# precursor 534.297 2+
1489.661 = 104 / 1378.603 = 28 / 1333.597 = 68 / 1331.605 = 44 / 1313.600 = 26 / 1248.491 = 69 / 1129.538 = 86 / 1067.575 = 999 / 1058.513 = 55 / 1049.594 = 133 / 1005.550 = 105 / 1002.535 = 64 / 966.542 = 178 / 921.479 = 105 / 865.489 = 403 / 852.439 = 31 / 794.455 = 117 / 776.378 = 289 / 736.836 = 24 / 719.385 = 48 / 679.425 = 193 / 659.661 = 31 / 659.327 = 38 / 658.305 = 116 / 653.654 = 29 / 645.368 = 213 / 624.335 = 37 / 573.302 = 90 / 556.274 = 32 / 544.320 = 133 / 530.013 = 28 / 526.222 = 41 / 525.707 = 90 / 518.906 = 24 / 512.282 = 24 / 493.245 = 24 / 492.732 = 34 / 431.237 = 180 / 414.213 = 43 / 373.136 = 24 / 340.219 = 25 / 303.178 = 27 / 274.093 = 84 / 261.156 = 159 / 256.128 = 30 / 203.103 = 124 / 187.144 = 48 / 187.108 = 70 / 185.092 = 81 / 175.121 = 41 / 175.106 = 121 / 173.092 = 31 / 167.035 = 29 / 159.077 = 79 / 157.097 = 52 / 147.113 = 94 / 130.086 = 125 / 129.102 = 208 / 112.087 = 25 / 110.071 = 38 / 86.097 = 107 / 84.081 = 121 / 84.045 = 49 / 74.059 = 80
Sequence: TTADFRTKK (prob. 0.99)
Formula: C46H78N14O15; Calculated mass: 1066.5771 Da; Share of listed intensity explained: 32%; Bond coverage: 5 of 8; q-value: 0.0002
Matched peaks: a1 (74.059), Imm-K-NH3 (84.081), Imm-R-NH3 (112.087), y1-H2O (129.102), y1-NH3 (130.086), y1 (147.113), a2 (175.106), b2-H2O (185.092), b2 (203.103), b3-H2O (256.128), y5²⁺ (340.219), y5 (679.425), y6 (794.455), y7 (865.489), b8 (921.479), y8 (966.542)

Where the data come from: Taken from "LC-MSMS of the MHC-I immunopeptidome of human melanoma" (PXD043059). Taxonomy: Homo sapiens. The sample: extract: MHC class I immunoprecipitated peptides. Protease treatment was omitted before the peptides were measured. The instrument was orbitrap.